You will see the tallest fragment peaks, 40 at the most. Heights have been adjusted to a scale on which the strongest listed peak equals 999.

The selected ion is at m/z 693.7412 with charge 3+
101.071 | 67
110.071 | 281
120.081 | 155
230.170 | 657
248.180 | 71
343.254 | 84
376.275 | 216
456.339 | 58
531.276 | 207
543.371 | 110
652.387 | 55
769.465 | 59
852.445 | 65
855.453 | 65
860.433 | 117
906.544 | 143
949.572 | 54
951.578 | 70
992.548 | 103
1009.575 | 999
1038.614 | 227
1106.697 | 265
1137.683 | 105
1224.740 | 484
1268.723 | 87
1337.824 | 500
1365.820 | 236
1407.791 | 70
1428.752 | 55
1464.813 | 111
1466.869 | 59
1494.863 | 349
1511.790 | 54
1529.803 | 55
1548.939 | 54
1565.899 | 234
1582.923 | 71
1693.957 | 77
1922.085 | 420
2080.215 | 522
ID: [TMT6plex]-WDLSELPK[TMT6plex]FEK[TMT6plex]
Confidence in the match: good
Modifications: a TMT 6/10/11-plex tag on the N-terminus, a TMT 6/10/11-plex tag on K8 and a TMT 6/10/11-plex tag on K11
Calculated monoisotopic mass: 2078.2021 Da
Explained intensity: 23%
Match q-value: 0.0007
Protein's organism: Homo sapiens
Order taken from the database: W1-D2, L3-E5, P7-K8, F9-E10
Fragment matches:
| m/z | ion |
|---|---|
| 120.081 | imm(F) |
| 230.170 | cleaved tag |
| 376.275 | y1 |
| 531.276 | b2 |
| 652.387 | y3 |
| 860.433 | b5 |
| 1106.697 | y5 |
| 1548.939 | y9 |

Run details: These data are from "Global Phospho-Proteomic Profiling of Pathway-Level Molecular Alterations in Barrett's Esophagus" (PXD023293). In terms of species, the sample is from Homo sapiens. The sample: material: esophageal biopsy; multiplexed: Barrett's esophagus, paired adjacent normal and non-Barrett's control biopsies. Proteins were cut into peptides with trypsin. Run on Q Exactive HF-X. Fragments with a clear isotope pattern were recalculated as singly charged ions.